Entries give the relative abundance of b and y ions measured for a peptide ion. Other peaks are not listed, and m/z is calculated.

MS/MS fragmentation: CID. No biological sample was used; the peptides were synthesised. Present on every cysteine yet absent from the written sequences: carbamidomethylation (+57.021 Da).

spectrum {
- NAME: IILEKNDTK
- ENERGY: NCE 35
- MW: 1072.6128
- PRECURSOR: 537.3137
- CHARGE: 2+
227.175 (19) [b2] 239.119 (1) [y4++] 248.160 (51) [y2] 299.202 (1) [b5++] 303.166 (1) [y5++]
340.259 (4) [b3] 356.224 (2) [b6++] 363.187 (1) [y3] 424.230 (40) [y7++] 464.261 (3) [b8++]
469.302 (7) [b4] 477.230 (6) [y4] 480.772 (13) [y8++] 597.397 (2) [b5] 605.325 (13) [y5]
711.440 (1) [b6] 734.368 (22) [y6] 826.467 (100) [b7] 847.452 (66) [y7] 927.515 (7) [b8]
960.536 (6) [y8]
}

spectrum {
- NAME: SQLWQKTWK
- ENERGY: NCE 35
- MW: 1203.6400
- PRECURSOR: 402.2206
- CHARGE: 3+
147.113 (1) [y1] 167.100 (1) [y2++] 216.098 (24) [b2] 281.671 (2) [y4++] 329.182 (3) [b3]
333.192 (1) [y2] 345.700 (2) [y5++] 386.211 (1) [b6++] 434.240 (3) [y3] 436.735 (1) [b7++]
438.740 (24) [y6++] 495.282 (100) [y7++] 515.261 (11) [b4] 529.775 (1) [b8++] 559.311 (7) [y8++]
562.335 (2) [y4] 643.320 (1) [b5] 690.393 (3) [y5] 872.462 (1) [b7] 876.473 (1) [y6]
}

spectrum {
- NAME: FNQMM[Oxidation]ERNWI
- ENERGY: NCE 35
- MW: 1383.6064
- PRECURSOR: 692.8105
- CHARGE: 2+
262.119 (7) [b2] 318.181 (7) [y2] 359.188 (1) [y5++] 390.177 (7) [b3] 432.224 (3) [y3]
477.202 (2) [b7++] 498.225 (3) [y7++] 521.218 (4) [b4] 534.224 (10) [b8++] 562.255 (38) [y8++]
588.325 (26) [y4] 619.276 (42) [y9++] 627.263 (100) [b9++] 668.253 (5) [b5] 717.368 (12) [y5]
797.296 (6) [b6] 864.403 (8) [y6] 953.397 (16) [b7] 995.444 (14) [y7] 1067.440 (25) [b8]
1123.502 (8) [y8] 1237.545 (2) [y9] 1253.519 (1) [b9]
}

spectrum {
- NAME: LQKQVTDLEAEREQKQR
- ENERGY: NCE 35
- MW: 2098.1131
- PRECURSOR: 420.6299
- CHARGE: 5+
144.429 (1) [y3+++] 152.092 (1) [y2++] 175.119 (5) [y1] 187.115 (1) [y4+++] 216.140 (1) [y3++]
230.129 (1) [y5+++] 242.150 (10) [b2] 249.655 (1) [b4++] 280.169 (11) [y4++] 282.163 (9) [y6+++]
299.190 (5) [b5++] 303.178 (6) [y2] 325.177 (2) [y7+++] 344.690 (2) [y5++] 370.245 (3) [b3]
391.871 (8) [y9+++] 422.741 (2) [y6++] 429.565 (38) [y10+++] 431.272 (3) [y3] 463.769 (10) [b8++]
467.908 (73) [y11+++] 471.256 (4) [b12+++] 487.262 (13) [y7++] 514.270 (13) [b13+++] 522.781 (100) [y8++]
528.290 (5) [b9++] 534.613 (22) [y13+++] 559.331 (1) [y4] 563.809 (3) [b10++] 577.299 (8) [y14+++]
587.302 (61) [y9++] 597.372 (4) [b5] 599.655 (3) [b15+++] 628.330 (3) [b11++] 642.341 (1) [b16+++]
643.844 (12) [y10++] 688.374 (1) [y5] 698.420 (1) [b6] 701.358 (12) [y11++] 751.882 (4) [y12++]
770.902 (1) [b13++] 801.416 (1) [y13++] 813.446 (1) [b7] 834.931 (1) [b14++] 844.475 (1) [y6]
865.445 (1) [y14++] 926.531 (1) [b8] 929.492 (1) [y15++] 973.517 (1) [y7] 1055.573 (1) [b9]
1126.610 (1) [b10]
}

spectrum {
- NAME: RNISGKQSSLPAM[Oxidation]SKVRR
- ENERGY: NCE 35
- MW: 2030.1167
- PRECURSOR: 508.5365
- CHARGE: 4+
166.114 (1) [y2++] 175.119 (7) [y1] 186.799 (1) [y4+++] 215.810 (1) [y5+++] 236.137 (1) [b4++]
262.152 (1) [b7+++] 271.151 (4) [b2] 279.695 (1) [y4++] 288.501 (1) [y7+++] 291.163 (1) [b8+++]
320.174 (1) [b9+++] 320.852 (4) [y8+++] 323.211 (1) [y5++] 328.696 (3) [b6++] 331.220 (1) [y2]
358.546 (2) [y9+++] 384.235 (46) [b3] 387.557 (2) [y10+++] 390.219 (2) [b11+++] 392.725 (15) [b7++]
416.568 (6) [y11+++] 430.288 (6) [y3] 436.241 (10) [b8++] 459.254 (15) [y12+++] 462.910 (7) [b13+++]
471.267 (22) [b4] 479.757 (12) [b9++] 480.774 (86) [y8++] 501.952 (12) [y13+++] 528.289 (30) [b5]
534.619 (2) [b15+++] 536.299 (9) [b10++] 537.316 (13) [y9++] 549.970 (9) [y15+++] 558.383 (5) [y4]
580.832 (32) [y10++] 584.825 (39) [b11++] 587.665 (4) [y16+++] 619.676 (23) [b17+++] 620.344 (9) [b12++]
624.348 (100) [y11++] 625.679 (22) [y17+++] 656.384 (73) [b6] 688.377 (50) [y12++] 693.862 (5) [b13++]
737.378 (1) [b14++] 752.425 (2) [y13++] 780.936 (2) [y14++] 784.442 (5) [b7] 792.451 (1) [y6]
801.425 (2) [b15++] 824.452 (1) [y15++] 863.488 (1) [y7] 871.474 (1) [b8] 958.506 (1) [b9]
960.541 (1) [y8] 1071.591 (1) [b10] 1073.625 (1) [y9] 1247.689 (1) [y11]
}

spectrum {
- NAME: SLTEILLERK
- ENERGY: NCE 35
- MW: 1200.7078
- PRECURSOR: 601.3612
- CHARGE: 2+
201.123 (7) [b2] 302.171 (7) [b3] 303.214 (36) [y2] 329.716 (1) [y5++] 386.258 (6) [y6++]
431.214 (14) [b4] 432.257 (29) [y3] 450.779 (7) [y7++] 501.303 (100) [y8++] 528.308 (6) [b9++]
544.298 (12) [b5] 545.341 (58) [y4] 557.845 (8) [y9++] 657.382 (9) [b6] 658.425 (94) [y5]
770.466 (5) [b7] 771.509 (48) [y6] 899.508 (7) [b8] 900.551 (29) [y7] 1001.599 (33) [y8]
1055.609 (20) [b9] 1114.683 (1) [y9]
}